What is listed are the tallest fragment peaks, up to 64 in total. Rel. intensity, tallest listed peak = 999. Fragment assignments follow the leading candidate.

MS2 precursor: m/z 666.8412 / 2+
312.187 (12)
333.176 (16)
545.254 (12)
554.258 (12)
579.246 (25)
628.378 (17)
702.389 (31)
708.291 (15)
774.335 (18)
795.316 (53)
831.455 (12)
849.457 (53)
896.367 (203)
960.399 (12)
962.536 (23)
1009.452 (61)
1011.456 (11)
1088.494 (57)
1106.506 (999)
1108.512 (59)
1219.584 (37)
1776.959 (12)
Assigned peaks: 333.176: y3+ +GEK, 579.246: y5+ +MD, 708.291: y6+ +E, 795.316: y7+ +S, 896.367: y8+ +T, 1009.452: y9+ +I, 1106.506: y10+ +P, 1219.584: y11+ +I, 1088.494: y10-H2O+
Shortlist:
#1 IIPITSEMDGEK: 99%
Calculated monoisotopic mass: 1331.6643 Da
Share of listed intensity explained: 84%
Protein match: Integral membrane protein TerC (Fjoh_2343, A5FHE0)
Protein positions: 178-189
Organism: Flavobacterium johnsoniae
Order not fixed by the main ion series: M8-D9, G10-K12

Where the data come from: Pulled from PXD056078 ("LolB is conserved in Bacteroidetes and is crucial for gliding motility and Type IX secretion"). The sample analysed here came from Flavobacterium johnsoniae. The protease used was trypsin. The mass spectrometer used for acquisition was timsTOF Pro.